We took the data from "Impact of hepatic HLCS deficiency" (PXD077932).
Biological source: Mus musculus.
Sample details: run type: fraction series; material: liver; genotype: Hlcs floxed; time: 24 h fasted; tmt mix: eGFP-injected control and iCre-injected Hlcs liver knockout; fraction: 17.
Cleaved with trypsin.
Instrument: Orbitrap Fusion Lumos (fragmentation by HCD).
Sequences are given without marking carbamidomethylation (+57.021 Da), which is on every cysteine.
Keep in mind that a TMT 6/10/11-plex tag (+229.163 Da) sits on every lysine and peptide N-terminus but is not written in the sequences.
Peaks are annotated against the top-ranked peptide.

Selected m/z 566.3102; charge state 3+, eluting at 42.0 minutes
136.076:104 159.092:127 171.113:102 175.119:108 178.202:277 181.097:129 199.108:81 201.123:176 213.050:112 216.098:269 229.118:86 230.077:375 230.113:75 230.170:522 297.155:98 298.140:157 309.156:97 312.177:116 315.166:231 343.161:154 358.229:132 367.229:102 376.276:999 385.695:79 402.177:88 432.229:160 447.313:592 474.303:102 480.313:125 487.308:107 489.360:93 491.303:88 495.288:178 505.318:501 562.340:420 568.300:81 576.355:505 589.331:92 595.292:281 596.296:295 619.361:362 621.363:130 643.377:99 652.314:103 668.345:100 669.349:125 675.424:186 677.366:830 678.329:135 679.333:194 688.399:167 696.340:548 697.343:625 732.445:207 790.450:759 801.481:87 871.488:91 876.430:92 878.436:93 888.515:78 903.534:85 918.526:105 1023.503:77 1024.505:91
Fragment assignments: 376.276 = y1 +K, 505.318 = y2 +E, 576.355 = y3 +A, 675.424 = y4 +V, 432.229 = b2 +DS, 595.292 = b3 +Y, 696.340 = b4 +T, 487.308 = y2-H2O, 678.329 = b4-H2O, 876.430 = b6-H2O, 668.345 = a4, 136.076 = Imm-Y, 230.170 = tag ion
Assignment: DSYTPTQVAEK 99%
Modifications: only the fixed ones
Monoisotopic mass: 1695.9085 Da
Backbone bonds with an ion: 7 of 10
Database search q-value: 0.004
Protein's organism: Mus musculus
Observed mass: 1695.909 Da
Order not fixed by the main ion series: D1-S2, P5-Q7